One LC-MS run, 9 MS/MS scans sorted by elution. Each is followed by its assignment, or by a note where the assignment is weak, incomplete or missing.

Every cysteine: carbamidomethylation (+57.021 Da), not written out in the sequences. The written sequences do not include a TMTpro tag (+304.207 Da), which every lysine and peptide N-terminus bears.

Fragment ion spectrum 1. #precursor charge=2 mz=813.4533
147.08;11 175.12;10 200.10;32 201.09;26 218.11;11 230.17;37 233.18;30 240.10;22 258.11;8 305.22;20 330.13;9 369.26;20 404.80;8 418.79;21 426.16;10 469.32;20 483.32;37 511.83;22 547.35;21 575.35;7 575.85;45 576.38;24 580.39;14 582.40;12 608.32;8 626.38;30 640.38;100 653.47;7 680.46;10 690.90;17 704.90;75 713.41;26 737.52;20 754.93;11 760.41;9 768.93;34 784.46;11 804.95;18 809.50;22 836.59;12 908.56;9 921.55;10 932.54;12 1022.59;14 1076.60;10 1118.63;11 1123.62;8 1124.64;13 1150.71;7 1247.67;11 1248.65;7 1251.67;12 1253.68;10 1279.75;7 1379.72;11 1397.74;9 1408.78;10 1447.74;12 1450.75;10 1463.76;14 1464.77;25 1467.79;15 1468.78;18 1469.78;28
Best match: KVEGAGEEQA
Confidence: 0.99
Ion assignments:
- 200.10: y(2)-H2O+
- 201.09: y(2)-NH3+
- 218.11: y(2)+
- 240.10: int EGA-H2O
- 258.11: int EGA
- 305.22: cleaved tag
- 330.13: y(3)-NH3+
- 547.35: b(5)++
- 575.85: b(6)++
- 640.38: b(7)++
- 704.90: b(8)++
- 737.52: b(1)+
- 760.41: b(9)-NH3++
- 768.93: b(9)++
- 804.95: parent-NH3++
- 836.59: b(2)+
- 1150.71: b(6)+
- 1279.75: b(7)+
- 1408.78: b(8)+

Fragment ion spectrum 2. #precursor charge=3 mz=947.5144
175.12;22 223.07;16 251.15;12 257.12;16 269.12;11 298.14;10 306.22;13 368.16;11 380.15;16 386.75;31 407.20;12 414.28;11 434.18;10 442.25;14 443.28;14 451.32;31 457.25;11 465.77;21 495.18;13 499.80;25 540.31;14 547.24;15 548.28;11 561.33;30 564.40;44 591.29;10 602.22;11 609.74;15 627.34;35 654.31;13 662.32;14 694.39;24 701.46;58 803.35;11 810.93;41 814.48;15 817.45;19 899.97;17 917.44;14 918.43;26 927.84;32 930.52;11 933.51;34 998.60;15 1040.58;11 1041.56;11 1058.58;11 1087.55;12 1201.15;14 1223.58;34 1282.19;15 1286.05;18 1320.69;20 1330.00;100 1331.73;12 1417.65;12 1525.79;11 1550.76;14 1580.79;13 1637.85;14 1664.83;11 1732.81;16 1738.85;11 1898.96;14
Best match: QQQQLQQQQ(+0.98)QRDPEAHIK
Confidence: 0.30
Alternatives: QQQQLQQQQQ(+0.98)RDPEAHIK (prob. 0.30); QQQQLQQQ(+0.98)QQRDPEAHIK (prob. 0.20); QQQQLQQ(+0.98)QQQRDPEAHIK (prob. 0.10)
Ion assignments (top candidate):
- 298.14: int PEA
- 386.75: y(4)++
- 451.32: y(1)+
- 499.80: y(6)++
- 548.28: int PEAHI
- 561.33: b(2)+
- 564.40: y(2)+
- 701.46: y(3)+
- 817.45: b(4)+
- 930.52: b(5)+
- 998.60: y(6)+
- 1040.58: b(6)-H2O+
- 1041.56: b(6)-NH3+
- 1058.58: b(6)+
- 1637.85: y(11)-NH3+

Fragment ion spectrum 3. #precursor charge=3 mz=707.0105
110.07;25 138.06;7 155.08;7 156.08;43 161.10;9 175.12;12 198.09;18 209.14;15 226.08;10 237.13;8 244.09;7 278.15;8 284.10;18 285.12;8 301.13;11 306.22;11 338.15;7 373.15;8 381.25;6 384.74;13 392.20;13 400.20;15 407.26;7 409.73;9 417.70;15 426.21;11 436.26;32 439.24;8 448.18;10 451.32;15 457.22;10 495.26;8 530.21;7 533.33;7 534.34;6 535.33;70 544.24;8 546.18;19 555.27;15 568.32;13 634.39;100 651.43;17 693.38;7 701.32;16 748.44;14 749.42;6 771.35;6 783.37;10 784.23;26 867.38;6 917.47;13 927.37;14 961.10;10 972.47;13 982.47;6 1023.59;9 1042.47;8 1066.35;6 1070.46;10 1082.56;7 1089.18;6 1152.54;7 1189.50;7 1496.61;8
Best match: MVVNEGSDGGQSVYHVH
Confidence: 0.85
Ion assignments:
- 110.07: immonium H
- 138.06: y(1)-H2O+
- 156.08: y(1)+
- 226.08: int NE-H2O
- 237.13: y(2)-H2O+
- 244.09: int NE
- 301.13: int YH
- 392.20: y(3)+
- 400.20: int VYH
- 426.21: y(7)-H2O++
- 436.26: b(1)+
- 535.33: b(2)+
- 555.27: y(4)+
- 634.39: b(3)+
- 701.32: parent-NH3+++
- 748.44: b(4)+
- 917.47: b(6)-NH3+
- 982.47: b(16)++

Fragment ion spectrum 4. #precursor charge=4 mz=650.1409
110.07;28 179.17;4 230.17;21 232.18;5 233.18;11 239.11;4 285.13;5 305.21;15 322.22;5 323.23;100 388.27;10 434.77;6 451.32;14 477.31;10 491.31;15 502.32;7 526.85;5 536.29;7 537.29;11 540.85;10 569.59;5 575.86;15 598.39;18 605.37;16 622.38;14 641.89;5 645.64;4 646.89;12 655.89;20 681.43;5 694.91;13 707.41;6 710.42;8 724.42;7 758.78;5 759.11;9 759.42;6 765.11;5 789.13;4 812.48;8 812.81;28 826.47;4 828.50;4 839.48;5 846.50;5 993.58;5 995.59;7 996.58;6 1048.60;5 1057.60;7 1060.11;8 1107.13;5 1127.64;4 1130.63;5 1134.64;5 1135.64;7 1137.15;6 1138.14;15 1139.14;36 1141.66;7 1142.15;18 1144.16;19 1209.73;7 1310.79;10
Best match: KFPVTEN(-17.03)SKGYK
Confidence: 0.25
Ion assignments:
- 451.32: y(1)+
- 491.31: b(3)++
- 540.85: b(4)++
- 645.64: parent-H2O++++
- 646.89: b(6)-H2O++
- 655.89: b(6)++
- 759.42: y(8)++
- 1310.79: b(6)+

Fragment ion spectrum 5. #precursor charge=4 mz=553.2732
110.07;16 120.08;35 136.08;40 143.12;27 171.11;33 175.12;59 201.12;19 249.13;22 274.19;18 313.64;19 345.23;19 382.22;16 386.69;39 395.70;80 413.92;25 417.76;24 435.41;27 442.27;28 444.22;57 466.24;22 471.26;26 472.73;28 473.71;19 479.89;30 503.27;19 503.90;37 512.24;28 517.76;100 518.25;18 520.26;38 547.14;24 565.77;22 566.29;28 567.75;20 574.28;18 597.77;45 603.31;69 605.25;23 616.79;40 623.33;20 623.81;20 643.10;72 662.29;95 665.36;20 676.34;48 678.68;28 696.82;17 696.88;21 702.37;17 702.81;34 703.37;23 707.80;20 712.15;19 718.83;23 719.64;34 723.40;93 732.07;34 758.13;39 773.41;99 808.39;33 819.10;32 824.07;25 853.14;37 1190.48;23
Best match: HSM(+15.99)NPFCEIAVEEAVR as its M+1 isotope
Confidence: 0.99
Ion assignments:
- 110.07: immonium H
- 120.08: immonium F
- 175.12: y(1)+
- 274.19: y(2)+
- 345.23: y(3)+
- 386.69: b(4)-H2O++
- 395.70: b(4)++
- 442.27: b(1)+
- 444.22: b(5)++
- 517.76: b(6)++
- 597.77: b(7)++
- 603.31: y(5)+
- 662.29: b(8)++
- 676.34: b(3)+
- 702.37: y(6)+
- 703.37: y(6)+ 13C
- 718.83: b(9)++
- 773.41: y(7)+

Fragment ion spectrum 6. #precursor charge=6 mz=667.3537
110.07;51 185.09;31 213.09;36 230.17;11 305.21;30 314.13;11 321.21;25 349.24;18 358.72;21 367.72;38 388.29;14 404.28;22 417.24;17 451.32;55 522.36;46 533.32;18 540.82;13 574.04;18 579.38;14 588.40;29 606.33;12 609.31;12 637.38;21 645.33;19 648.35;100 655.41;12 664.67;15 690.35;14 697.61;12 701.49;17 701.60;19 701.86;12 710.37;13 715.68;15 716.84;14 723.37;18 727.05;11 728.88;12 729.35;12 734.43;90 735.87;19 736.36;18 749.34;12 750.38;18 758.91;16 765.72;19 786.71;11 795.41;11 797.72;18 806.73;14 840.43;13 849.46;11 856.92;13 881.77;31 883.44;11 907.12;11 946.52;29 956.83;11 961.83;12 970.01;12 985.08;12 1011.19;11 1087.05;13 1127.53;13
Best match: IDDPTDSKPEDWDKPEHIPDPDAK + a sodium ion in place of a proton (+21.982 Da) (site open)
Confidence: 0.40
Ion assignments:
- 110.07: immonium H
- 305.21: cleaved tag
- 314.13: int DPT
- 358.72: y(4)-H2O++
- 367.72: y(4)++
- 451.32: y(1)+
- 522.36: y(2)+
- 533.32: b(2)+
- 637.38: y(3)+
- 648.35: b(3)+
- 734.43: y(4)+
- 840.43: y(16)+++
- 849.46: y(5)+
- 946.52: y(6)+

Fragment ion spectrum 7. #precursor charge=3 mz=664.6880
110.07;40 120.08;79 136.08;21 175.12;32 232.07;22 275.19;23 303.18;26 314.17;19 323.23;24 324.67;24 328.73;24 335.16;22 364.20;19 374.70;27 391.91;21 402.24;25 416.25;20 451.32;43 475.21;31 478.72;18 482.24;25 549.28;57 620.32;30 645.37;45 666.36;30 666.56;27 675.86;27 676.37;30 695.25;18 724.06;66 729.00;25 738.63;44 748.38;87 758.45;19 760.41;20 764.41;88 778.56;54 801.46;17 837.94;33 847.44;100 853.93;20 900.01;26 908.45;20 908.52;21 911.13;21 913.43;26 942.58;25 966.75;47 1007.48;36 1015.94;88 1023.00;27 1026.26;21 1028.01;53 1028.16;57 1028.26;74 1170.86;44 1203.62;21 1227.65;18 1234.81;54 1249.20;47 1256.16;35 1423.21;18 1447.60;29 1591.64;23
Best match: DEAQVCAIIERVQ(+0.98)R
Confidence: 0.85
Ion assignments:
- 175.12: y(1)+
- 549.28: b(2)+
- 620.32: b(3)+
- 748.38: b(4)+
- 801.46: y(6)+
- 847.44: b(5)+
- 1007.48: b(6)+
- 1227.65: y(10)-NH3+

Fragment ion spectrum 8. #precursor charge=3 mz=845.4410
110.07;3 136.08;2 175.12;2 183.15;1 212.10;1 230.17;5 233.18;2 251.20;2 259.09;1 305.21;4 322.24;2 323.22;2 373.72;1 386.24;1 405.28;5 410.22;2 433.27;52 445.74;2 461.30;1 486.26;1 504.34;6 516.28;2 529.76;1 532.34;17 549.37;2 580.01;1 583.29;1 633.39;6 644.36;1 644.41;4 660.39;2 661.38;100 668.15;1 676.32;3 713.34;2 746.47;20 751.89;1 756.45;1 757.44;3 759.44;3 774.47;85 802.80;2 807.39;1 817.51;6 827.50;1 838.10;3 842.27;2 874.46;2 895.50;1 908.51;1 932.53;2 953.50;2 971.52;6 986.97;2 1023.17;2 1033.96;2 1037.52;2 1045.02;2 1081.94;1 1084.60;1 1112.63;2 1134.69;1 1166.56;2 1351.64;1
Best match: ALSCTAEEQGVLPDDLSGVIR
Confidence: 0.90
Ion assignments:
- 175.12: y(1)+
- 305.21: cleaved tag
- 486.26: y(9)++
- 644.41: y(6)+
- 759.44: y(7)+
- 874.46: y(8)+
- 953.50: y(9)-H2O+
- 971.52: y(9)+
- 1037.52: b(7)+
- 1084.60: y(10)+
- 1166.56: b(8)+
- 1351.64: b(10)+

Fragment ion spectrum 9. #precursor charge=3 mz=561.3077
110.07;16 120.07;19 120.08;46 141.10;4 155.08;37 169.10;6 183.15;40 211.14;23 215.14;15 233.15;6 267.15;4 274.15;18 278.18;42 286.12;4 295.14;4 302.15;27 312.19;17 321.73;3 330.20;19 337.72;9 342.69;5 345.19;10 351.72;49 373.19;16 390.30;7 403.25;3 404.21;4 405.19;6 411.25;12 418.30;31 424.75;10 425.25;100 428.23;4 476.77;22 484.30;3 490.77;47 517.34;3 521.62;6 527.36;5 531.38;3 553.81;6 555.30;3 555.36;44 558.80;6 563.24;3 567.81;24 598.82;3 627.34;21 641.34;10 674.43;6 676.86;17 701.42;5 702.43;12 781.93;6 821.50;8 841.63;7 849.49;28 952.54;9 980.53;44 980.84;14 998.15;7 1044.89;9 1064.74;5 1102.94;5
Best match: LHFFMPGFAPLT
Confidence: 0.99
Ion assignments:
- 110.07: immonium H
- 120.07: y(1)+
- 120.08: immonium F
- 141.10: int AP-CO
- 155.08: int PG
- 169.10: int AP
- 183.15: int PL-CO
- 211.14: int PL
- 215.14: y(2)-H2O+
- 233.15: y(2)+
- 267.15: int FF-CO
- 278.18: b(2)++
- 286.12: int MPG
- 295.14: int FF
- 302.15: int PGF
- 312.19: y(3)-H2O+
- 330.20: y(3)+
- 351.72: b(3)++
- 373.19: int PGFA
- 390.30: a(1)+
- 418.30: b(1)+
- 425.25: b(4)++
- 490.77: b(5)++
- 527.36: a(2)+
- 555.30: parent-H2O+++
- 555.36: b(2)+
- 558.80: b(7)-H2O++
- 563.24: int HFFM
- 567.81: b(7)++
- 641.34: b(8)++
- 674.43: a(3)+
- 676.86: b(9)++
- 702.43: b(3)+
- 781.93: b(11)++
- 849.49: b(4)+
- 952.54: a(5)+
- 980.53: b(5)+

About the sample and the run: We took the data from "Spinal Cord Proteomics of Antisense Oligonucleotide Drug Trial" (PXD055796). This one is from Homo sapiens. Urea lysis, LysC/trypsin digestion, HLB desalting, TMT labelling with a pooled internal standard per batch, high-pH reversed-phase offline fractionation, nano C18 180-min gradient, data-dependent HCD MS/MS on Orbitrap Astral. Sample details: run type: fraction series; material: spinal cord tissue; extract: high-pH reversed-phase peptide fraction; fraction: 58. Peptides were generated by digestion with trypsin. The instrument in this experiment was Orbitrap Astral; ions were fragmented by HCD.